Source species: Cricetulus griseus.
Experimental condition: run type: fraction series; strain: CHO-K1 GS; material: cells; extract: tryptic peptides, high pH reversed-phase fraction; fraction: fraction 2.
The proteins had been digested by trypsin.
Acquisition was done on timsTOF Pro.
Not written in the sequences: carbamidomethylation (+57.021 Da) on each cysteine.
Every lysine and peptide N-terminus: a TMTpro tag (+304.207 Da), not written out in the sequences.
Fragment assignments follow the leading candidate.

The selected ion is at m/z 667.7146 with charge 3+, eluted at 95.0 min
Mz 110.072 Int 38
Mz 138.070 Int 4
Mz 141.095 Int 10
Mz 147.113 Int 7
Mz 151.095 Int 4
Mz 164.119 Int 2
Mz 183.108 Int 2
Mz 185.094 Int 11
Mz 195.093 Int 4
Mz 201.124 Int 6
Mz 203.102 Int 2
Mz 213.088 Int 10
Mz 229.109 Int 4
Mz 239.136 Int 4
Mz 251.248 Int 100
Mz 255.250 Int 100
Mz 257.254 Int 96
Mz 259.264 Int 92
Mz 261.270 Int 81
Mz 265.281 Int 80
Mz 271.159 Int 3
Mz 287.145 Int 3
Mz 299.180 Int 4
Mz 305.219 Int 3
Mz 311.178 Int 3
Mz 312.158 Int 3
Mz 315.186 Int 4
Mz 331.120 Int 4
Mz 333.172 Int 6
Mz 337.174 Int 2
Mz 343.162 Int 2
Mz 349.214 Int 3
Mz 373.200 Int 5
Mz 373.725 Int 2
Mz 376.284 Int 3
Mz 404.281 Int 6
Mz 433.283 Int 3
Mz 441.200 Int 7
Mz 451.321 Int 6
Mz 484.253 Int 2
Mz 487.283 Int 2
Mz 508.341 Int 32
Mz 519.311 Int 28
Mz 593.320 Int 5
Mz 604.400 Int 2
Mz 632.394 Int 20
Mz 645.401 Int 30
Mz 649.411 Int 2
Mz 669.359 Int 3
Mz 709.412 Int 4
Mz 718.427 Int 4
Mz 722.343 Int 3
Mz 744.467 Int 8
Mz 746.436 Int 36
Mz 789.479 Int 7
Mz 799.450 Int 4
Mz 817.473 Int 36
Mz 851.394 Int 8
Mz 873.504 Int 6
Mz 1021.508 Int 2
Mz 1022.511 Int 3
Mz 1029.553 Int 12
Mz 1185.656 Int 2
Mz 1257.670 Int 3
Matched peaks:
imm H	110.07
PDV internal	312.16
DIN internal	343.16
a1+	376.28
b1+	404.28
PDVE internal	441.20
y1+	451.32
y2+	508.34
b2+	519.31
a3+	604.40
b3+	632.39
y3+	645.40
y4+	744.47
b4+	746.44
a5+	789.48
b5+	817.47
y5+	873.50
b7+	1029.55
b9+	1257.67
Peptide call: VDINAPDVEVHGK 0.99
Mods: only the fixed ones
Theoretical neutral mass: 2000.1188 Da
Share of listed intensity explained: 29%
Bonds covered: 11 of 12
Precursor neutral mass: 2000.122 Da
Residues the ladder does not order: P6-D7